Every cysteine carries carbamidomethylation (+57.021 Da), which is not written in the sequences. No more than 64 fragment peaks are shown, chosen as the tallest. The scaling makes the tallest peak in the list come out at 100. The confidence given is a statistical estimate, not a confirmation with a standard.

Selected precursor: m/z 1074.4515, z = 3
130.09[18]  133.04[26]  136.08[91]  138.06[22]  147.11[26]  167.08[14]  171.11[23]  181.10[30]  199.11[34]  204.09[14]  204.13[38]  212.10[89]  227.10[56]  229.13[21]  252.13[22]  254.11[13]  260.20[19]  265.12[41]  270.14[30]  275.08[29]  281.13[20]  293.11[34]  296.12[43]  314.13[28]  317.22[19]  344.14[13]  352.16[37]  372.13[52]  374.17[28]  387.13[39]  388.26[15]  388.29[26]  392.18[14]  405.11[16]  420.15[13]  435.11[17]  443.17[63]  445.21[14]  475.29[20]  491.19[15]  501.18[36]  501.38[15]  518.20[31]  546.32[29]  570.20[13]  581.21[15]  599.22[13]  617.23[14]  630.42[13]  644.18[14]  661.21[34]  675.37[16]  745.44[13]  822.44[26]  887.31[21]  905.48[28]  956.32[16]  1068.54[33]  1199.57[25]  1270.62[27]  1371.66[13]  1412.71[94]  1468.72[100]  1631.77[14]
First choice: SSPNCAPECNCPESYPTAMYCDELKLK, probability 99%
Formula: C133H205N35O48S5
Calculated monoisotopic mass: 3220.3280 Da
Intensity explained: 49%
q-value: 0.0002
Neutral mass: 3220.333 Da
Order taken from the database: S1-A6, P7-S14
Fragment matches:
147.11 y1+
260.20 y2+
388.29 y3+
501.38 y4+
630.42 y5+
745.44 y6+
905.48 y7+
1068.54 y8+
1199.57 y9+
1270.62 y10+
1371.66 y11+
1468.72 y12+
1631.77 y13+
617.23 b6+
130.09 y1-NH3+
254.11 b3-H2O+
599.22 b6-H2O+
252.13 int. PTA-H2O
270.14 int. PTA
296.12 int. PES-H2O
314.13 int. PES
372.13 int. PNC
387.13 int. PEC
405.11 int. CDE
435.11 int. CNC
443.17 int. PNCA
501.18 int. PECN
661.21 int. PECNC
133.04 imm(C(cam))
136.08 imm(Y)

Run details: Source species: Equus caballus. The sample: material: synovial fluid; health: osteochondrosis; extract: ProteoMiner low-abundance protein enrichment, on-bead tryptic digest. Enzymatic digestion was performed using trypsin. Data were collected on Q Exactive.